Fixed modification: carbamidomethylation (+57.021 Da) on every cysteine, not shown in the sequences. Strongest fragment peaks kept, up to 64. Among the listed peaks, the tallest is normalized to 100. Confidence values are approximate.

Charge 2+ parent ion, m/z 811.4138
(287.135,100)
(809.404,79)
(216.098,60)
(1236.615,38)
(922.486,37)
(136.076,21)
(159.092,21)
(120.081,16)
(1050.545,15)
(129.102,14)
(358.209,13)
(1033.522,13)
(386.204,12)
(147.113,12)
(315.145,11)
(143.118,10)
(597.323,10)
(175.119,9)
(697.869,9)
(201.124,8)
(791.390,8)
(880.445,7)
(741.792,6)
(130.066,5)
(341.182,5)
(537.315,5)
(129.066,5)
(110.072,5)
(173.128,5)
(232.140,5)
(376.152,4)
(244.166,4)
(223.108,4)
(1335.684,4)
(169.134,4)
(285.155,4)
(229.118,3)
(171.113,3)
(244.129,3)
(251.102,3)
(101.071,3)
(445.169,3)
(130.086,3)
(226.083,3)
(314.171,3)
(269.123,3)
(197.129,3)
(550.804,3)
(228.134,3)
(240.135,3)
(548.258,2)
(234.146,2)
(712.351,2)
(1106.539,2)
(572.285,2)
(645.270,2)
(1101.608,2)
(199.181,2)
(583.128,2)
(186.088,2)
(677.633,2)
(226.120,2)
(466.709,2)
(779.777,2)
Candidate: TNAVWQLPDYSLSK (99%)
Modified residues: none
Formula: C74H112N18O23
Calculated monoisotopic mass: 1620.8148 Da
Precursor error: -1.1 ppm
Explained intensity: 80%
Bonds covered: 10 of 13
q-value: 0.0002
Residues the ladder does not order: T1-N2, Y10-L12
Interpreted peaks: 101.071 = imm. Q, 129.102 = y1-H2O, 130.086 = y1-NH3, 136.076 = imm. Y, 143.118 = int(AV-CO), 147.113 = y1, 159.092 = imm. W, 171.113 = int(AV), 173.128 = int(SL-CO), 186.088 = int(NA), 201.124 = int(SL), 216.098 = b2, 223.108 = int(YS-CO), 234.146 = y2, 251.102 = int(YS), 269.123 = b3-H2O, 285.155 = int(NAV), 287.135 = b3, 315.145 = int(WQ), 358.209 = a4, 376.152 = int(PDY), 386.204 = b4, 572.285 = b5, 597.323 = y5, 712.351 = y6, 791.390 = y7-H2O, 809.404 = y7, 922.486 = y8, 1033.522 = y9-NH3, 1050.545 = y9, 1236.615 = y10, 1335.684 = y11

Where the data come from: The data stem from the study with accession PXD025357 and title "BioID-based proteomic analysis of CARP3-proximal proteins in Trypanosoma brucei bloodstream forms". Sample organism: Trypanosoma brucei. Sample conditions: material: cells; time: bloodstream form. Digestion: trypsin. For these measurements the instrument was Q Exactive. These are deconvoluted peaks, so an ion of higher charge, the precursor included, can appear at its 1+ m/z.